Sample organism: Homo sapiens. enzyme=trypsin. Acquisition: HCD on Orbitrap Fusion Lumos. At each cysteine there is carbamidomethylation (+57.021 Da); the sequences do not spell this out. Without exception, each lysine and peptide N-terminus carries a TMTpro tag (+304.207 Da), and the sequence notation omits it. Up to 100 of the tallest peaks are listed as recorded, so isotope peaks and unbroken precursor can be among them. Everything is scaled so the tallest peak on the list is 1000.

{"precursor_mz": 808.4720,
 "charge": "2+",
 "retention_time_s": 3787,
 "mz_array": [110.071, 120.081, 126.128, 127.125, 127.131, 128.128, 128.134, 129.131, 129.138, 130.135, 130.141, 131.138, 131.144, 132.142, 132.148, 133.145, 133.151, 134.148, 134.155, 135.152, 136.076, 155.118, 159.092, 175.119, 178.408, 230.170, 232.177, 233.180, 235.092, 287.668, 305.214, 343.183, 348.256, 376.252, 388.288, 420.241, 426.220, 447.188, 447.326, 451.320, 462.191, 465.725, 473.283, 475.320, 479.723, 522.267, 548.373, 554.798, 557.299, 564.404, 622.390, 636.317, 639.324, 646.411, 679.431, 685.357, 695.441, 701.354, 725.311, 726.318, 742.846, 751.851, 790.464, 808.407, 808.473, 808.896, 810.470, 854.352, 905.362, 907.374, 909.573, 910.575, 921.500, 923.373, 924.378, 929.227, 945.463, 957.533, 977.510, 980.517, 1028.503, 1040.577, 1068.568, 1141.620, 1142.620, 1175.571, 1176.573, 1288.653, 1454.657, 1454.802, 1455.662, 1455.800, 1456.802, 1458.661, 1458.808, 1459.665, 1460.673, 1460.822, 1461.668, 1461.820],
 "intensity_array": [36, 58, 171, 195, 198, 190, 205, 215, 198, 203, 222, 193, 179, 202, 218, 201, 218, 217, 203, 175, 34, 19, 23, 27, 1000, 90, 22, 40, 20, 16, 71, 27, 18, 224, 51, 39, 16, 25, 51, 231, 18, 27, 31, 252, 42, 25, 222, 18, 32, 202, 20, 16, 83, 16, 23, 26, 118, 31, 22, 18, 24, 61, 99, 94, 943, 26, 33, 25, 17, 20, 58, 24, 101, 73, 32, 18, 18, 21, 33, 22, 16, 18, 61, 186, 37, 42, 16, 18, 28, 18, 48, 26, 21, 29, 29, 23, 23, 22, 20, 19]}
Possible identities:
* AVPSFDFPK (prob. 99%)
Elemental formula: C65[13C]14H120N12[15N]4O19
Calculated mass: 1614.9267 Da
Error: +1.7 ppm
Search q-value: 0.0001
Protein's organism: Homo sapiens
Peaks accounted for: 120.081 -> imm. F | 126.128 -> reporter | 127.125 -> reporter | 127.131 -> reporter | 128.128 -> reporter | 128.134 -> reporter | 129.131 -> reporter | 129.138 -> reporter | 130.135 -> reporter | 130.141 -> reporter | 131.138 -> reporter | 131.144 -> reporter | 132.142 -> reporter | 132.148 -> reporter | 133.145 -> reporter | 133.151 -> reporter | 134.148 -> reporter | 134.155 -> reporter | 135.152 -> reporter | 305.214 -> cleaved tag | 348.256 -> a1 | 376.252 -> b1 | 447.188 -> int(PSFD) | 447.326 -> a2 | 451.320 -> y1 | 475.320 -> b2 | 548.373 -> y2 | 695.441 -> y3 | 808.473 -> p++ | 810.470 -> y4 | 921.500 -> b6 | 957.533 -> y5 | 1040.577 -> a7 | 1068.568 -> b7 | 1141.620 -> y7 | 1142.620 -> y7 iso1